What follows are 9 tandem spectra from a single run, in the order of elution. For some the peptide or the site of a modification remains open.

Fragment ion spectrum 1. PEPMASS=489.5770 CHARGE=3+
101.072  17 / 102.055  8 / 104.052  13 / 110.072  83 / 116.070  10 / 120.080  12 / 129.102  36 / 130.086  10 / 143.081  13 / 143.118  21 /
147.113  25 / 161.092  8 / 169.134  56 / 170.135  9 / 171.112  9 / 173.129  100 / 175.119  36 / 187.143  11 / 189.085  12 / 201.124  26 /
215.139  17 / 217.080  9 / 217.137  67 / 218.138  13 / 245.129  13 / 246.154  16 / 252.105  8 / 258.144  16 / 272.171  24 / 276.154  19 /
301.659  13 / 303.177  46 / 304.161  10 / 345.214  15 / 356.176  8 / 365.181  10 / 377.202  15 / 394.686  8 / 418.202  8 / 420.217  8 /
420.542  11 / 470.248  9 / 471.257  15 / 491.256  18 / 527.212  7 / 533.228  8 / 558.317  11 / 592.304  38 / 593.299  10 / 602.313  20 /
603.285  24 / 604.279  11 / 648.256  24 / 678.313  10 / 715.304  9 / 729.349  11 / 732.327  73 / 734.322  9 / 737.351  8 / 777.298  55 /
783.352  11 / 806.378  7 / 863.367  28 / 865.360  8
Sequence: STHNSPIHTATGSR picked at isotope +1, probability 0.99
Backbone bonds with an ion: 7 of 13; Measured neutral mass: 1465.709 Da (M+1 peak)
Fragment assignments:
101.072  17 (unknown) / 102.055  8 (unknown) / 104.052  13 (unknown) / 110.072  83 (Imm-H) / 116.070  10 (unknown) / 120.080  12 (unknown) / 129.102  36 (unknown) / 130.086  10 (unknown) / 143.081  13 (unknown) / 143.118  21 (unknown) /
147.113  25 (unknown) / 161.092  8 (a2) / 169.134  56 (unknown) / 170.135  9 (unknown) / 171.112  9 (unknown) / 173.129  100 (unknown) / 175.119  36 (y1) / 187.143  11 (unknown) / 189.085  12 (b2) / 201.124  26 (unknown) /
215.139  17 (unknown) / 217.080  9 (unknown) / 217.137  67 (unknown) / 218.138  13 (unknown) / 245.129  13 (y2-NH3) / 246.154  16 (unknown) / 252.105  8 (unknown) / 258.144  16 (unknown) / 272.171  24 (unknown) / 276.154  19 (unknown) /
301.659  13 (unknown) / 303.177  46 (unknown) / 304.161  10 (unknown) / 345.214  15 (unknown) / 356.176  8 (y7-H2O++) / 365.181  10 (y7++) / 377.202  15 (unknown) / 394.686  8 (unknown) / 418.202  8 (unknown) / 420.217  8 (y4) /
420.542  11 (unknown) / 470.248  9 (y9++) / 471.257  15 (unknown) / 491.256  18 (y5) / 527.212  7 (b5) / 533.228  8 (unknown) / 558.317  11 (unknown) / 592.304  38 (y6) / 593.299  10 (unknown) / 602.313  20 (unknown) /
603.285  24 (unknown) / 604.279  11 (unknown) / 648.256  24 (unknown) / 678.313  10 (unknown) / 715.304  9 (unknown) / 729.349  11 (y7) / 732.327  73 (unknown) / 734.322  9 (unknown) / 737.351  8 (b7) / 777.298  55 (unknown) /
783.352  11 (unknown) / 806.378  7 (unknown) / 863.367  28 (unknown) / 865.360  8 (unknown)

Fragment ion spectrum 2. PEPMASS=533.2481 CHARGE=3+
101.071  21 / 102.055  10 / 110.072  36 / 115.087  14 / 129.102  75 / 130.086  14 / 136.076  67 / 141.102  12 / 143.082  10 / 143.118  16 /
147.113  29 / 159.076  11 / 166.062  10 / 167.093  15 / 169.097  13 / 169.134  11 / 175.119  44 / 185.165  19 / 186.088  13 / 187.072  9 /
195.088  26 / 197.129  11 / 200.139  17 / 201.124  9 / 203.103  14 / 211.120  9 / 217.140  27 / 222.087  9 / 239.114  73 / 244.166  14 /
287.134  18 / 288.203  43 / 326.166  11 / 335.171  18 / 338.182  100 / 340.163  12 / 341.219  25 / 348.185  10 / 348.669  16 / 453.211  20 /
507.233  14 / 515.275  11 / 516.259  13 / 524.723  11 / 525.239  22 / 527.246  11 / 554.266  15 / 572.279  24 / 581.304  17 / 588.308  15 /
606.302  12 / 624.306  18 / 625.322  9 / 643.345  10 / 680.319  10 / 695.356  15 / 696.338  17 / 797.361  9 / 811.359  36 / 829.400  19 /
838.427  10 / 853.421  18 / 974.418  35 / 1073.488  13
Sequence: THTGQVYDDKDYR, probability 0.99
Backbone bonds with an ion: 10 of 12; Protein match: NADH dehydrogenase [ubiquinone] iron-sulfur protein 6, mitochondrial (NDUFS6, O75380); Organism: Homo sapiens; Measured neutral mass: 1596.722 Da
Fragment assignments:
101.071  21 (Imm-Q) / 102.055  10 (unknown) / 110.072  36 (Imm-H) / 115.087  14 (unknown) / 129.102  75 (unknown) / 130.086  14 (unknown) / 136.076  67 (Imm-Y) / 141.102  12 (unknown) / 143.082  10 (unknown) / 143.118  16 (unknown) /
147.113  29 (unknown) / 159.076  11 (int(TG)) / 166.062  10 (unknown) / 167.093  15 (unknown) / 169.097  13 (unknown) / 169.134  11 (unknown) / 175.119  44 (y1) / 185.165  19 (unknown) / 186.088  13 (int(GQ)) / 187.072  9 (unknown) /
195.088  26 (unknown) / 197.129  11 (unknown) / 200.139  17 (unknown) / 201.124  9 (unknown) / 203.103  14 (unknown) / 211.120  9 (a2) / 217.140  27 (unknown) / 222.087  9 (unknown) / 239.114  73 (b2) / 244.166  14 (unknown) /
287.134  18 (int(TGQ)) / 288.203  43 (unknown) / 326.166  11 (unknown) / 335.171  18 (unknown) / 338.182  100 (y2) / 340.163  12 (b3) / 341.219  25 (unknown) / 348.185  10 (unknown) / 348.669  16 (y5++) / 453.211  20 (y3) /
507.233  14 (b5-H2O) / 515.275  11 (unknown) / 516.259  13 (unknown) / 524.723  11 (unknown) / 525.239  22 (b5) / 527.246  11 (p-H2O+++) / 554.266  15 (unknown) / 572.279  24 (unknown) / 581.304  17 (y4) / 588.308  15 (unknown) /
606.302  12 (b6-H2O) / 624.306  18 (b6) / 625.322  9 (unknown) / 643.345  10 (unknown) / 680.319  10 (y11++) / 695.356  15 (unknown) / 696.338  17 (y5) / 797.361  9 (unknown) / 811.359  36 (y6) / 829.400  19 (unknown) /
838.427  10 (unknown) / 853.421  18 (unknown) / 974.418  35 (y7) / 1073.488  13 (y8)

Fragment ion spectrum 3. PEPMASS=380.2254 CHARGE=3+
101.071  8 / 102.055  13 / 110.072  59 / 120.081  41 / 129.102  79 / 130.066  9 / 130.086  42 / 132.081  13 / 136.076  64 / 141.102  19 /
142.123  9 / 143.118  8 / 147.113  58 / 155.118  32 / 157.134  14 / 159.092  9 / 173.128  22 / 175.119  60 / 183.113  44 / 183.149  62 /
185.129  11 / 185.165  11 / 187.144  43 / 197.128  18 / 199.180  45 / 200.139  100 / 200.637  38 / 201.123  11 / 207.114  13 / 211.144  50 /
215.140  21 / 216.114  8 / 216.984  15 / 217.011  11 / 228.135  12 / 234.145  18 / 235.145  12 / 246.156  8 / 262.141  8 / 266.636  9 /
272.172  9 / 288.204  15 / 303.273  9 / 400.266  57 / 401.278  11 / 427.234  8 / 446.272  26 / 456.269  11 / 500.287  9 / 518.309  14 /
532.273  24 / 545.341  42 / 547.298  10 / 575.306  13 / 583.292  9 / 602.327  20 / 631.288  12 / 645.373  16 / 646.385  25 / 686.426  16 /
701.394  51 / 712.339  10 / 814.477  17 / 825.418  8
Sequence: NIPLVSDPKR, probability 0.99
Backbone bonds with an ion: 6 of 9; Protein match: Peroxiredoxin-1 (PRDX1, Q06830); Organism: Homo sapiens; Measured neutral mass: 1137.654 Da
Fragment assignments:
101.071  8 (unknown) / 102.055  13 (unknown) / 110.072  59 (unknown) / 120.081  41 (unknown) / 129.102  79 (unknown) / 130.066  9 (unknown) / 130.086  42 (unknown) / 132.081  13 (unknown) / 136.076  64 (unknown) / 141.102  19 (unknown) /
142.123  9 (unknown) / 143.118  8 (unknown) / 147.113  58 (unknown) / 155.118  32 (unknown) / 157.134  14 (unknown) / 159.092  9 (unknown) / 173.128  22 (unknown) / 175.119  60 (y1) / 183.113  44 (unknown) / 183.149  62 (unknown) /
185.129  11 (unknown) / 185.165  11 (unknown) / 187.144  43 (unknown) / 197.128  18 (unknown) / 199.180  45 (unknown) / 200.139  100 (a2) / 200.637  38 (y3++) / 201.123  11 (unknown) / 207.114  13 (unknown) / 211.144  50 (unknown) /
215.140  21 (unknown) / 216.114  8 (unknown) / 216.984  15 (unknown) / 217.011  11 (unknown) / 228.135  12 (b2) / 234.145  18 (unknown) / 235.145  12 (unknown) / 246.156  8 (unknown) / 262.141  8 (unknown) / 266.636  9 (unknown) /
272.172  9 (unknown) / 288.204  15 (unknown) / 303.273  9 (unknown) / 400.266  57 (y3) / 401.278  11 (unknown) / 427.234  8 (unknown) / 446.272  26 (unknown) / 456.269  11 (y8++) / 500.287  9 (unknown) / 518.309  14 (unknown) /
532.273  24 (unknown) / 545.341  42 (unknown) / 547.298  10 (unknown) / 575.306  13 (unknown) / 583.292  9 (unknown) / 602.327  20 (y5) / 631.288  12 (unknown) / 645.373  16 (unknown) / 646.385  25 (unknown) / 686.426  16 (unknown) /
701.394  51 (y6) / 712.339  10 (unknown) / 814.477  17 (y7) / 825.418  8 (unknown)

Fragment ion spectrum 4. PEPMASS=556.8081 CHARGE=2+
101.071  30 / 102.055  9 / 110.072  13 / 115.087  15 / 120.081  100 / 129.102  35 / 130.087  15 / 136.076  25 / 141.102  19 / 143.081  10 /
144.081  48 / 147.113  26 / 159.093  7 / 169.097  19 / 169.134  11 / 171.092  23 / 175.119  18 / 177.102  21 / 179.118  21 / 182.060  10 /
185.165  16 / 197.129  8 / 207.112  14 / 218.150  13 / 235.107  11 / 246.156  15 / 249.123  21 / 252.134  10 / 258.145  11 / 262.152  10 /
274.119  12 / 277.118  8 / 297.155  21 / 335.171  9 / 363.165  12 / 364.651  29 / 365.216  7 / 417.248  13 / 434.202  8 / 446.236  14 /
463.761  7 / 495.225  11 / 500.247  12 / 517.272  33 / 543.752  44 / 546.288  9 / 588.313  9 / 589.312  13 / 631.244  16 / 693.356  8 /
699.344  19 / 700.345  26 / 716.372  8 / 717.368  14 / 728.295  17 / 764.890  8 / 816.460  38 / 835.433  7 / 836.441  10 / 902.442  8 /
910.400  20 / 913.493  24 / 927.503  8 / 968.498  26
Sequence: PAQPTLWTAK, probability 0.60
Measured neutral mass: 1111.602 Da
Fragment assignments:
101.071  30 (Imm-Q) / 102.055  9 (unknown) / 110.072  13 (unknown) / 115.087  15 (unknown) / 120.081  100 (unknown) / 129.102  35 (y1-H2O) / 130.087  15 (y1-NH3) / 136.076  25 (unknown) / 141.102  19 (a2) / 143.081  10 (unknown) /
144.081  48 (unknown) / 147.113  26 (y1) / 159.093  7 (Imm-W) / 169.097  19 (b2) / 169.134  11 (unknown) / 171.092  23 (unknown) / 175.119  18 (unknown) / 177.102  21 (unknown) / 179.118  21 (unknown) / 182.060  10 (unknown) /
185.165  16 (unknown) / 197.129  8 (unknown) / 207.112  14 (unknown) / 218.150  13 (y2) / 235.107  11 (unknown) / 246.156  15 (unknown) / 249.123  21 (unknown) / 252.134  10 (unknown) / 258.145  11 (unknown) / 262.152  10 (unknown) /
274.119  12 (unknown) / 277.118  8 (unknown) / 297.155  21 (b3) / 335.171  9 (unknown) / 363.165  12 (unknown) / 364.651  29 (unknown) / 365.216  7 (unknown) / 417.248  13 (unknown) / 434.202  8 (unknown) / 446.236  14 (unknown) /
463.761  7 (y8-H2O++) / 495.225  11 (unknown) / 500.247  12 (unknown) / 517.272  33 (unknown) / 543.752  44 (unknown) / 546.288  9 (unknown) / 588.313  9 (unknown) / 589.312  13 (unknown) / 631.244  16 (unknown) / 693.356  8 (unknown) /
699.344  19 (unknown) / 700.345  26 (unknown) / 716.372  8 (unknown) / 717.368  14 (unknown) / 728.295  17 (unknown) / 764.890  8 (unknown) / 816.460  38 (y7) / 835.433  7 (unknown) / 836.441  10 (unknown) / 902.442  8 (unknown) /
910.400  20 (unknown) / 913.493  24 (unknown) / 927.503  8 (unknown) / 968.498  26 (unknown)

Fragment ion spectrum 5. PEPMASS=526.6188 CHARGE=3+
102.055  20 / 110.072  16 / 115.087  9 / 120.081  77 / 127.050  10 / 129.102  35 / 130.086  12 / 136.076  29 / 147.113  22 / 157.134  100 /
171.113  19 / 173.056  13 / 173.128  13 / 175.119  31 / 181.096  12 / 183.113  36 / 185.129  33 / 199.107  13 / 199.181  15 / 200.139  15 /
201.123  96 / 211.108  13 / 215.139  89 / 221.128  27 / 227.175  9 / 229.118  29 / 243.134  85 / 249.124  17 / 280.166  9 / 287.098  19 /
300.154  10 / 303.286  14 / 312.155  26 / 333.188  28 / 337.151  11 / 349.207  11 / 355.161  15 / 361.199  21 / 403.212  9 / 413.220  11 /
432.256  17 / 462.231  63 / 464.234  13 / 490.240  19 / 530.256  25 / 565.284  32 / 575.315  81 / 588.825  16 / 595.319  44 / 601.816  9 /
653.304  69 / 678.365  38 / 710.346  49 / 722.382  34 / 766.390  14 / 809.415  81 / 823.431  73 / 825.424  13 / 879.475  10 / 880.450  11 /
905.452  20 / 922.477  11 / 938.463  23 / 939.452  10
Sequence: AISSPTVSR[Deamidated]LTDTTK, probability 0.75
Measured neutral mass: 1576.835 Da
Fragment assignments:
102.055  20 (unknown) / 110.072  16 (unknown) / 115.087  9 (unknown) / 120.081  77 (unknown) / 127.050  10 (unknown) / 129.102  35 (y1-H2O) / 130.086  12 (y1-NH3) / 136.076  29 (unknown) / 147.113  22 (y1) / 157.134  100 (a2) /
171.113  19 (unknown) / 173.056  13 (unknown) / 173.128  13 (unknown) / 175.119  31 (unknown) / 181.096  12 (unknown) / 183.113  36 (unknown) / 185.129  33 (b2) / 199.107  13 (unknown) / 199.181  15 (unknown) / 200.139  15 (unknown) /
201.123  96 (unknown) / 211.108  13 (unknown) / 215.139  89 (unknown) / 221.128  27 (unknown) / 227.175  9 (unknown) / 229.118  29 (unknown) / 243.134  85 (unknown) / 249.124  17 (unknown) / 280.166  9 (unknown) / 287.098  19 (unknown) /
300.154  10 (unknown) / 303.286  14 (unknown) / 312.155  26 (unknown) / 333.188  28 (unknown) / 337.151  11 (unknown) / 349.207  11 (y3) / 355.161  15 (unknown) / 361.199  21 (unknown) / 403.212  9 (unknown) / 413.220  11 (unknown) /
432.256  17 (unknown) / 462.231  63 (unknown) / 464.234  13 (y4) / 490.240  19 (unknown) / 530.256  25 (unknown) / 565.284  32 (y5) / 575.315  81 (unknown) / 588.825  16 (unknown) / 595.319  44 (unknown) / 601.816  9 (y11-NH3++) /
653.304  69 (unknown) / 678.365  38 (y6) / 710.346  49 (unknown) / 722.382  34 (unknown) / 766.390  14 (unknown) / 809.415  81 (unknown) / 823.431  73 (unknown) / 825.424  13 (unknown) / 879.475  10 (unknown) / 880.450  11 (unknown) /
905.452  20 (y8-NH3) / 922.477  11 (y8) / 938.463  23 (unknown) / 939.452  10 (unknown)

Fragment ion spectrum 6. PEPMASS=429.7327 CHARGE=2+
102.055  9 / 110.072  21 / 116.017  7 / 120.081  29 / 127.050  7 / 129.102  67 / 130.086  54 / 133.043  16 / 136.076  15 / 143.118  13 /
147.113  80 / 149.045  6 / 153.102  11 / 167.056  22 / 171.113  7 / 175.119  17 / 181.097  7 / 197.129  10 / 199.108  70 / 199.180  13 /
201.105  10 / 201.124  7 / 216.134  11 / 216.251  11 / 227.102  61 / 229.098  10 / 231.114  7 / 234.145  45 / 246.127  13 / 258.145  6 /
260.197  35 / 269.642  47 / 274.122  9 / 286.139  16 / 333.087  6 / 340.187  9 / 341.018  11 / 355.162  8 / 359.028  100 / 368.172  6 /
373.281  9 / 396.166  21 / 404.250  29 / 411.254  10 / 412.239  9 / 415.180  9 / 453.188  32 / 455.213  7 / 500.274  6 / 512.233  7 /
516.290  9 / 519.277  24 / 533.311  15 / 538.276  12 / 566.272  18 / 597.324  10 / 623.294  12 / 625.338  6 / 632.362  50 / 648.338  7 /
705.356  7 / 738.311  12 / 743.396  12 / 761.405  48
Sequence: PEIDGLSK, probability 0.99
Backbone bonds with an ion: 7 of 7; Measured neutral mass: 857.451 Da
Fragment assignments:
102.055  9 (Imm-E) / 110.072  21 (unknown) / 116.017  7 (unknown) / 120.081  29 (unknown) / 127.050  7 (unknown) / 129.102  67 (y1-H2O) / 130.086  54 (y1-NH3) / 133.043  16 (unknown) / 136.076  15 (unknown) / 143.118  13 (unknown) /
147.113  80 (y1) / 149.045  6 (unknown) / 153.102  11 (unknown) / 167.056  22 (unknown) / 171.113  7 (unknown) / 175.119  17 (unknown) / 181.097  7 (unknown) / 197.129  10 (unknown) / 199.108  70 (a2) / 199.180  13 (unknown) /
201.105  10 (unknown) / 201.124  7 (unknown) / 216.134  11 (y2-H2O) / 216.251  11 (unknown) / 227.102  61 (b2) / 229.098  10 (unknown) / 231.114  7 (unknown) / 234.145  45 (y2) / 246.127  13 (unknown) / 258.145  6 (int(GLS)) /
260.197  35 (unknown) / 269.642  47 (unknown) / 274.122  9 (unknown) / 286.139  16 (int(IDG)) / 333.087  6 (unknown) / 340.187  9 (b3) / 341.018  11 (unknown) / 355.162  8 (unknown) / 359.028  100 (unknown) / 368.172  6 (unknown) /
373.281  9 (unknown) / 396.166  21 (unknown) / 404.250  29 (y4) / 411.254  10 (unknown) / 412.239  9 (unknown) / 415.180  9 (int(EIDG)) / 453.188  32 (unknown) / 455.213  7 (b4) / 500.274  6 (unknown) / 512.233  7 (b5) /
516.290  9 (unknown) / 519.277  24 (y5) / 533.311  15 (unknown) / 538.276  12 (unknown) / 566.272  18 (unknown) / 597.324  10 (unknown) / 623.294  12 (unknown) / 625.338  6 (unknown) / 632.362  50 (y6) / 648.338  7 (unknown) /
705.356  7 (unknown) / 738.311  12 (unknown) / 743.396  12 (y7-H2O) / 761.405  48 (y7)

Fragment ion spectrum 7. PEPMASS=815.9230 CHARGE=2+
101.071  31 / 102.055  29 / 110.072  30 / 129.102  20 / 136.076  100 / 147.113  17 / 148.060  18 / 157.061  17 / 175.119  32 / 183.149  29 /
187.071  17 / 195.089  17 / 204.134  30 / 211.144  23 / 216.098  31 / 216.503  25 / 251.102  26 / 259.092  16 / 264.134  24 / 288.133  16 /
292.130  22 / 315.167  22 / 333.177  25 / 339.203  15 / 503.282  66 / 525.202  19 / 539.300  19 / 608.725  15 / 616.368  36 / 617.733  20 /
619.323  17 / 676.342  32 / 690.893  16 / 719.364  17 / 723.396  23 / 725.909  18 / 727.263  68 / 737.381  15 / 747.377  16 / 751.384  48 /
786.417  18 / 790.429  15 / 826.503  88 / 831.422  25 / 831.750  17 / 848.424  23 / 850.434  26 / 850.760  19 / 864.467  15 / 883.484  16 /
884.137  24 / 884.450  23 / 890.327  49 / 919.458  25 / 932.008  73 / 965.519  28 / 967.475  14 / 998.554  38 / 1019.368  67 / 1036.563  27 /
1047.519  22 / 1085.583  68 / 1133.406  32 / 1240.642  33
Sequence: QYVGFATLPN[Deamidated]QVHR, probability 0.98
Backbone bonds with an ion: 8 of 13; Protein match: Septin-5 (SEPTIN5, Q99719); Organism: Homo sapiens; Measured neutral mass: 1629.831 Da
Fragment assignments:
101.071  31 (a1) / 102.055  29 (unknown) / 110.072  30 (Imm-H) / 129.102  20 (unknown) / 136.076  100 (Imm-Y) / 147.113  17 (unknown) / 148.060  18 (unknown) / 157.061  17 (unknown) / 175.119  32 (y1) / 183.149  29 (unknown) /
187.071  17 (unknown) / 195.089  17 (unknown) / 204.134  30 (unknown) / 211.144  23 (unknown) / 216.098  31 (unknown) / 216.503  25 (unknown) / 251.102  26 (unknown) / 259.092  16 (unknown) / 264.134  24 (a2) / 288.133  16 (unknown) /
292.130  22 (b2) / 315.167  22 (unknown) / 333.177  25 (unknown) / 339.203  15 (unknown) / 503.282  66 (unknown) / 525.202  19 (unknown) / 539.300  19 (y4) / 608.725  15 (unknown) / 616.368  36 (unknown) / 617.733  20 (unknown) /
619.323  17 (unknown) / 676.342  32 (unknown) / 690.893  16 (unknown) / 719.364  17 (unknown) / 723.396  23 (unknown) / 725.909  18 (unknown) / 727.263  68 (unknown) / 737.381  15 (unknown) / 747.377  16 (unknown) / 751.384  48 (y6) /
786.417  18 (unknown) / 790.429  15 (unknown) / 826.503  88 (unknown) / 831.422  25 (unknown) / 831.750  17 (unknown) / 848.424  23 (unknown) / 850.434  26 (unknown) / 850.760  19 (unknown) / 864.467  15 (y7) / 883.484  16 (unknown) /
884.137  24 (unknown) / 884.450  23 (unknown) / 890.327  49 (unknown) / 919.458  25 (unknown) / 932.008  73 (unknown) / 965.519  28 (y8) / 967.475  14 (unknown) / 998.554  38 (unknown) / 1019.368  67 (unknown) / 1036.563  27 (y9) /
1047.519  22 (unknown) / 1085.583  68 (unknown) / 1133.406  32 (unknown) / 1240.642  33 (y11)

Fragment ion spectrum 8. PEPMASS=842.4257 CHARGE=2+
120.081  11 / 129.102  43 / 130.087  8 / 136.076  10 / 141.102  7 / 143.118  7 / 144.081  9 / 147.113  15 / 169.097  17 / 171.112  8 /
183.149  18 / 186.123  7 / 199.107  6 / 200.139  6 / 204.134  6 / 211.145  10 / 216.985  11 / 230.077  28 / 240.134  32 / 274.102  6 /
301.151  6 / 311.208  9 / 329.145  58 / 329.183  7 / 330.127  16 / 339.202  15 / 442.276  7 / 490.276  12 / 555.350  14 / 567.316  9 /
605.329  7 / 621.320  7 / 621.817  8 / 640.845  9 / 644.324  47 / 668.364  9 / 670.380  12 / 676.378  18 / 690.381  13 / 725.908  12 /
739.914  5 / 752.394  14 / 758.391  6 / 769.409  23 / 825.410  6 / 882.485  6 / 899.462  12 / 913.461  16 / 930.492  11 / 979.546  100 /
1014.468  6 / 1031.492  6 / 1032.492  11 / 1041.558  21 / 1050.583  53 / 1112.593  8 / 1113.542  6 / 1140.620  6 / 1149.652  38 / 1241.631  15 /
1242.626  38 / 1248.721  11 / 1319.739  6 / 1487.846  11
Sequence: NDVLPLSN[Deamidated]SVPEDVGK, probability 0.85
Backbone bonds with an ion: 7 of 15; Protein match: Small glutamine-rich tetratricopeptide repeat-containing protein beta (SGTB, Q96EQ0); Organism: Homo sapiens; Measured neutral mass: 1682.837 Da
Fragment assignments:
120.081  11 (unknown) / 129.102  43 (y1-H2O) / 130.087  8 (y1-NH3) / 136.076  10 (unknown) / 141.102  7 (unknown) / 143.118  7 (unknown) / 144.081  9 (unknown) / 147.113  15 (y1) / 169.097  17 (unknown) / 171.112  8 (unknown) /
183.149  18 (unknown) / 186.123  7 (y2-H2O) / 199.107  6 (unknown) / 200.139  6 (unknown) / 204.134  6 (y2) / 211.145  10 (unknown) / 216.985  11 (unknown) / 230.077  28 (b2) / 240.134  32 (unknown) / 274.102  6 (unknown) /
301.151  6 (a3) / 311.208  9 (unknown) / 329.145  58 (b3) / 329.183  7 (unknown) / 330.127  16 (unknown) / 339.202  15 (unknown) / 442.276  7 (unknown) / 490.276  12 (unknown) / 555.350  14 (unknown) / 567.316  9 (unknown) /
605.329  7 (unknown) / 621.320  7 (unknown) / 621.817  8 (y12++) / 640.845  9 (unknown) / 644.324  47 (y6) / 668.364  9 (unknown) / 670.380  12 (unknown) / 676.378  18 (unknown) / 690.381  13 (unknown) / 725.908  12 (unknown) /
739.914  5 (unknown) / 752.394  14 (unknown) / 758.391  6 (unknown) / 769.409  23 (unknown) / 825.410  6 (unknown) / 882.485  6 (unknown) / 899.462  12 (unknown) / 913.461  16 (unknown) / 930.492  11 (unknown) / 979.546  100 (unknown) /
1014.468  6 (y10-H2O) / 1031.492  6 (unknown) / 1032.492  11 (y10) / 1041.558  21 (unknown) / 1050.583  53 (unknown) / 1112.593  8 (unknown) / 1113.542  6 (unknown) / 1140.620  6 (unknown) / 1149.652  38 (unknown) / 1241.631  15 (unknown) /
1242.626  38 (y12) / 1248.721  11 (unknown) / 1319.739  6 (unknown) / 1487.846  11 (unknown)

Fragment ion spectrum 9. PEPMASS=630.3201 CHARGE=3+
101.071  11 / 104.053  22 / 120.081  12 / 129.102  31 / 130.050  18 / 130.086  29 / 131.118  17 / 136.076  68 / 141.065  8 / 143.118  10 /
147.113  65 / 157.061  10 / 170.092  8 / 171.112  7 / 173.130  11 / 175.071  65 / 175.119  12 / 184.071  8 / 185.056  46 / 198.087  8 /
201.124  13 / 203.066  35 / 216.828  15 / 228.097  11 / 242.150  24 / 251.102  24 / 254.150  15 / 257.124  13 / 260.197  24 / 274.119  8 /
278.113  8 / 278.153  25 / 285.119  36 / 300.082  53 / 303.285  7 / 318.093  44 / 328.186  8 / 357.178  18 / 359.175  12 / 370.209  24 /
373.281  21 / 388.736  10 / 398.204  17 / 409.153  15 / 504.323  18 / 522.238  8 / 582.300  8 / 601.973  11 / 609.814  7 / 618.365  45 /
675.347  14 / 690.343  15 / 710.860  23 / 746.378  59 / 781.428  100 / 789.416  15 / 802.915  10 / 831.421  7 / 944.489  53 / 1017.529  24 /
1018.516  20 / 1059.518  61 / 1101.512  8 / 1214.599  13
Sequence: SGT[Dehydrated]GIAAMSVMRPEQIMK, probability 0.20; else S[Dehydrated]GTGIAAMSVMRPEQIMK, probability 0.15
Measured neutral mass: 1887.938 Da
Fragment assignments (top candidate):
101.071  11 (Imm-Q) / 104.053  22 (Imm-M) / 120.081  12 (unknown) / 129.102  31 (y1-H2O) / 130.050  18 (unknown) / 130.086  29 (y1-NH3) / 131.118  17 (unknown) / 136.076  68 (unknown) / 141.065  8 (unknown) / 143.118  10 (unknown) /
147.113  65 (y1) / 157.061  10 (unknown) / 170.092  8 (unknown) / 171.112  7 (unknown) / 173.130  11 (unknown) / 175.071  65 (unknown) / 175.119  12 (unknown) / 184.071  8 (unknown) / 185.056  46 (unknown) / 198.087  8 (int(GT[Dehydrated]G)) /
201.124  13 (unknown) / 203.066  35 (unknown) / 216.828  15 (unknown) / 228.097  11 (b3) / 242.150  24 (int(GIA)) / 251.102  24 (unknown) / 254.150  15 (int(T[Dehydrated]GI)) / 257.124  13 (a4) / 260.197  24 (unknown) / 274.119  8 (unknown) /
278.113  8 (unknown) / 278.153  25 (y2) / 285.119  36 (b4) / 300.082  53 (unknown) / 303.285  7 (unknown) / 318.093  44 (unknown) / 328.186  8 (unknown) / 357.178  18 (unknown) / 359.175  12 (unknown) / 370.209  24 (a5) /
373.281  21 (unknown) / 388.736  10 (unknown) / 398.204  17 (b5) / 409.153  15 (unknown) / 504.323  18 (unknown) / 522.238  8 (unknown) / 582.300  8 (y16+++) / 601.973  11 (unknown) / 609.814  7 (y10++) / 618.365  45 (unknown) /
675.347  14 (y11++) / 690.343  15 (unknown) / 710.860  23 (y12++) / 746.378  59 (y13++) / 781.428  100 (unknown) / 789.416  15 (unknown) / 802.915  10 (y14++) / 831.421  7 (y15++) / 944.489  53 (unknown) / 1017.529  24 (unknown) /
1018.516  20 (unknown) / 1059.518  61 (unknown) / 1101.512  8 (unknown) / 1214.599  13 (unknown)

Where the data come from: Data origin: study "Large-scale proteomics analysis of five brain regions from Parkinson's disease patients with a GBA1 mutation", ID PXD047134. The biological source of the sample is Homo sapiens. Tissue lysed in 5% SDS, S-Trap digestion with trypsin, nanoUPLC C18 (T3 HSS) 150 min gradient, Q Exactive HFX, data-dependent acquisition Top20. Sample conditions: material: brain tissue; clinical group: idiopathic Parkinson's disease. Cleavage enzyme: trypsin. The fragments were produced by HCD.